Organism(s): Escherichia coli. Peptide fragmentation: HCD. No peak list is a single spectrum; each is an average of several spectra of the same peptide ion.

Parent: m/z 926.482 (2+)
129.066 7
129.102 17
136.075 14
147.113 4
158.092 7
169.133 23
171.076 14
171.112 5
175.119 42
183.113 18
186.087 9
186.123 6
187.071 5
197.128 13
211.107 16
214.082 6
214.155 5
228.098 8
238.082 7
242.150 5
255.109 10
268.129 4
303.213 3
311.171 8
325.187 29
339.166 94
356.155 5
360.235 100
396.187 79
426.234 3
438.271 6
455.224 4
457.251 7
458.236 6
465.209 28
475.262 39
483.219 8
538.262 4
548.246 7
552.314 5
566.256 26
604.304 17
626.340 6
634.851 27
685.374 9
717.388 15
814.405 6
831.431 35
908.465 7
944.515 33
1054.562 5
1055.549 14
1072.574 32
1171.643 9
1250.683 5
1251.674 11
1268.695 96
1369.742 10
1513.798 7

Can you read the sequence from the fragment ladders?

Precursor (2+) at m/z 926.482: neutral mass 1850.949 Da.

y-ion series, C-terminus onward, starting at 19.018 (water plus a proton):
y1 175.119: +156.101 = R
y2 303.213: +128.094 = K
y3 360.235: +57.022 = G
y4 475.262: +115.027 = perhaps D
y5 604.304: +129.042 = E
y6 717.388: +113.084 = L/I
y7 831.431: +114.043 = N
y8 944.515: +113.084 = L/I
y9 1072.574: +128.059 = Q
y10 1171.643: +99.069 = V
y11 1268.695: +97.052 = P
y12 1369.742: +101.047 = T
y14 1513.798: +144.056 = a mass that would fit G + S
Between the last y ion and the whole peptide (MH+): 338.16 = a gap (residues unknown)

Here is the b series, read from the N-terminus and starting from a proton (1.007):
b ion 211.107: +210.100 = a gap (residues unknown)
b ion 339.166: +128.059 = Q
b ion 396.187: +57.021 = G
b ion 483.219: +87.032 = S

From these steps alone: [gap 210.100]QGSTPVQLNLE[gap 115.027]GKR. L is written for L/I.

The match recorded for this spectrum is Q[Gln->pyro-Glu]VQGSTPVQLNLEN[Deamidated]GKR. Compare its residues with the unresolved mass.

Q[Gln->pyro-Glu]V accounts for the 210.100 gap (calc. 210.100).
N[Deamidated] accounts for the 115.027 gap (calc. 115.027).
Calculated mass 1850.949 Da; observed 1850.949 Da.

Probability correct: 99%
Explained peaks: 158.092 -> y1-NH3, 169.133 -> internal-PV-CO, 175.119 -> y1, 183.113 -> a2, 186.087 -> internal-QG, 186.123 -> internal-GK, 197.128 -> internal-PV, 211.107 -> b2, 214.155 -> internal-QL-CO, 242.150 -> internal-QL, 303.213 -> y2, 311.171 -> a3, 325.187 -> internal-PVQ, 339.166 -> b3, 360.235 -> y3, 396.187 -> b4, 426.234 -> internal-TPVQ, 438.271 -> internal-PVQL, 455.224 -> a5, 457.251 -> y4-H2O, 458.236 -> y4-NH3, 465.209 -> b5-H2O, 475.262 -> y4, 483.219 -> b5, 552.314 -> internal-PVQLN, 566.256 -> b6-H2O, 604.304 -> y5, 626.340 -> y11-NH3^2+, 634.851 -> y11^2+, 685.374 -> y12^2+, 717.388 -> y6, 814.405 -> y7-NH3, 831.431 -> y7, 944.515 -> y8, 1054.562 -> y9-H2O, 1055.549 -> y9-NH3, 1072.574 -> y9, 1171.643 -> y10, 1250.683 -> y11-H2O, 1251.674 -> y11-NH3, 1268.695 -> y11, 1369.742 -> y12, 1513.798 -> y14